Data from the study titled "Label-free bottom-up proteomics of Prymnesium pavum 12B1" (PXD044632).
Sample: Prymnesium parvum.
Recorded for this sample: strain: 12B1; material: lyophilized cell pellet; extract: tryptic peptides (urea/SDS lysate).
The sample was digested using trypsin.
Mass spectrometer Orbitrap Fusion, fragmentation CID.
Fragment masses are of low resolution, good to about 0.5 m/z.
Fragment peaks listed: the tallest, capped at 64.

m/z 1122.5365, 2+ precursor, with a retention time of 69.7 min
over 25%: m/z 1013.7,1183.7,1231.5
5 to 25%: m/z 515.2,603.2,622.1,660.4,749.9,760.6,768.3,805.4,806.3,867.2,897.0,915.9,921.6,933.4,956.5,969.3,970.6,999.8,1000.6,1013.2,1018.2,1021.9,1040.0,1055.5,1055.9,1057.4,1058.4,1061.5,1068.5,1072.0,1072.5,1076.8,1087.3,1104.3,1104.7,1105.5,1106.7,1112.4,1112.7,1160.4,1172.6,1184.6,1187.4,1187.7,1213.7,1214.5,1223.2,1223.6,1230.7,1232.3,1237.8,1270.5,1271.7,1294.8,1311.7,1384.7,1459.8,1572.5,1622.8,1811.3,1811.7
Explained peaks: 660.4: y6; 956.5: y9; 1013.7: y10; 1112.7: y11; 1183.7: y12; 1311.7: y13; 1622.8: y16; 622.1: b5; 933.4: b8; 1061.5: b9; 1231.5: b11; 1294.8: y13-NH3; 1213.7: b11-H2O; 1270.5: b12-H2O; 1184.6: y12 isotope; 1271.7: b12-H2O isotope
Peptide matches:
#1 SC(cam)VDC(cam)PTLQAVGPQATNQAVK, 90%
Mods: carbamidomethylation on C2 and carbamidomethylation on C5 | Calculated mass: 2243.0675 Da | Matched intensity: 43% | Bond coverage: 7 of 20 | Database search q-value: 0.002 | Taxon: Prymnesium parvum | Measured neutral mass: 2243.058 Da | Residues whose order the peaks leave open: S1-C5, P6-L8, P13-A15, T16-K21